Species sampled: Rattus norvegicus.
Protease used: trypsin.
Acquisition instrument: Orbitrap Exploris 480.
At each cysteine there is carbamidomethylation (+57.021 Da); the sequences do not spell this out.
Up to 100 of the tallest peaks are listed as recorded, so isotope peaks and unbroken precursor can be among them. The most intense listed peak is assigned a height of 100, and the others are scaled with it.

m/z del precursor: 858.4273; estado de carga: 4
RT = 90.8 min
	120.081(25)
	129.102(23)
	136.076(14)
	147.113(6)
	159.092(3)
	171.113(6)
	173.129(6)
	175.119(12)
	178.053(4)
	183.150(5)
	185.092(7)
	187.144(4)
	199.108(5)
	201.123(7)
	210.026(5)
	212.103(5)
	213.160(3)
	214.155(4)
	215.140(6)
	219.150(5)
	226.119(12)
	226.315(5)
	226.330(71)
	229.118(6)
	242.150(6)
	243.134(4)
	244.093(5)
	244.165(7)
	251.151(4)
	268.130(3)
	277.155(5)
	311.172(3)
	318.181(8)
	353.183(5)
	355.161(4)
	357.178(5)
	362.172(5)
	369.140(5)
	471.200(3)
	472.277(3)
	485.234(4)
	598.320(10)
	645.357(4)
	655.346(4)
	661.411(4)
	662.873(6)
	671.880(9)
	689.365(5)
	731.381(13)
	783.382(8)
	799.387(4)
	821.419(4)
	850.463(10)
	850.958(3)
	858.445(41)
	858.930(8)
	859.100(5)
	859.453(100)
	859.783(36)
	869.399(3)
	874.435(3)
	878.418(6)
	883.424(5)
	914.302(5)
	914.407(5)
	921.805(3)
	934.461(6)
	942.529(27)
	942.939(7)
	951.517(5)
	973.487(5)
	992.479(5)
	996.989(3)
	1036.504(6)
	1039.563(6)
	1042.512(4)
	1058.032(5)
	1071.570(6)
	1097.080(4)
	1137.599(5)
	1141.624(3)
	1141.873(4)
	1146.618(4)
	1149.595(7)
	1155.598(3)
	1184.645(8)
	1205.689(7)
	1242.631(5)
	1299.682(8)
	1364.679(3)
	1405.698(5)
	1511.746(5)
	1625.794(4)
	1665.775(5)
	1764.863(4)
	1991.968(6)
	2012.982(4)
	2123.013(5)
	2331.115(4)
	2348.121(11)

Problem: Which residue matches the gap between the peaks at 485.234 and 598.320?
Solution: Taking the difference yields 113.086, in agreement with leucine or isoleucine (L/I), residue mass 113.084.

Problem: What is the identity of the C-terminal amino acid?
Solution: R, that is, arginine.

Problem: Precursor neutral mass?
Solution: Neutral mass = 4 × (m/z − 1.00728) = 3429.680 Da.

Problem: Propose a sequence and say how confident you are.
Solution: QIQDLPSTSLPQMNLVEMYSLKDEMNHLR (99%)

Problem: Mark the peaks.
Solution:
immonium Y: 136.08
y(1): 175.12
a(2): 214.16
b(2): 242.15
b(3)-17: 353.18
b(4): 485.23
b(5): 598.32
y(19)(3+): 783.38
y(6): 799.39
y(7): 914.41
y(8): 1042.51
y(9)-18: 1137.60
y(9): 1155.60
y(10): 1242.63
y(11): 1405.70
y(13): 1665.78
y(14): 1764.86
y(16): 1991.97
y(17): 2123.01
y(19)-17: 2331.12
y(19): 2348.12

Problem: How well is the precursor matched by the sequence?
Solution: theoretical_mz=858.4255; error=+2.0 ppm.